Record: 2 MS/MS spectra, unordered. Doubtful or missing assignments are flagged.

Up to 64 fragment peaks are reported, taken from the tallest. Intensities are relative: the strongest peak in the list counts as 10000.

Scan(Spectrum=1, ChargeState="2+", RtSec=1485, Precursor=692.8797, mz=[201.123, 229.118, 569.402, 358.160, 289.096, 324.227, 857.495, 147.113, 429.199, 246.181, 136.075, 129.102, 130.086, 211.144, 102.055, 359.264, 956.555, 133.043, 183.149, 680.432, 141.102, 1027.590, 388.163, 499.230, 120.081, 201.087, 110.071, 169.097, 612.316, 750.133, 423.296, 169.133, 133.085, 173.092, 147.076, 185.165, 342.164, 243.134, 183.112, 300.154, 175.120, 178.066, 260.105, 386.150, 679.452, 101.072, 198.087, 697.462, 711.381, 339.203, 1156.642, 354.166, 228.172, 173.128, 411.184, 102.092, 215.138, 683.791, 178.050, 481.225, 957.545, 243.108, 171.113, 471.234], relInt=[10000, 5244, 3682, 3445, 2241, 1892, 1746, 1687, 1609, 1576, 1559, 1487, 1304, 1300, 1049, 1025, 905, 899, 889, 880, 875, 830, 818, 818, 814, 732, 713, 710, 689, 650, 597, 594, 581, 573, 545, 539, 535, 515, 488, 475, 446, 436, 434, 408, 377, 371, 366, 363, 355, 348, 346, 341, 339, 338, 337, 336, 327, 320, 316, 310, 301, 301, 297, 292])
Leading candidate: DLEAVC(cam)QPIIVK, probability 99%
Chemical formula: C61H105N15O19S; Mass error: +1.2 ppm
Identified fragments: {"Q immonium": 101.072, "E immonium": 102.055, "y1-H2O": 129.102, "y1-NH3": 130.086, "C(cam) immonium": 133.043, "y1": 147.113, "internal-AV": 171.113, "internal-EA-CO": 173.092, "internal-PI-CO": 183.149, "internal-EA": 201.087, "a2": 201.123, "internal-PI": 211.144, "internal-LE-CO": 215.138, "y2-H2O": 228.172, "b2": 229.118, "internal-LE": 243.134, "y2": 246.181, "internal-VC(cam)": 260.105, "internal-C(cam)Q": 289.096, "internal-EAV": 300.154, "internal-PII": 324.227, "internal-QPI": 339.203, "b3": 358.160, "y3": 359.264, "internal-C(cam)QP": 386.150, "internal-VC(cam)Q": 388.163, "b4-H2O": 411.184, "internal-PIIV": 423.296, "b4": 429.199, "internal-C(cam)QPI": 499.230, "y5": 569.402, "y6-NH3": 680.432, "y6": 697.462, "y7": 857.495, "y8": 956.555, "y9": 1027.590, "y10": 1156.642}

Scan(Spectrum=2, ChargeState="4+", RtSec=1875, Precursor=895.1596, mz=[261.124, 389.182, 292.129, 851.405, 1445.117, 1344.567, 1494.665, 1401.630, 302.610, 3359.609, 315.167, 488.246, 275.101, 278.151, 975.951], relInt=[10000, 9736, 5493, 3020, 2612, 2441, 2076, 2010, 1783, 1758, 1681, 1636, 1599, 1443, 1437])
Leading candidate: no confident match

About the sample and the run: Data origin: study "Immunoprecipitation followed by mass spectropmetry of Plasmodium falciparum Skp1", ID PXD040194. Organism of origin: Plasmodium falciparum 3D7. Digestion enzyme: trypsin. Measured on Q Exactive HF (HCD).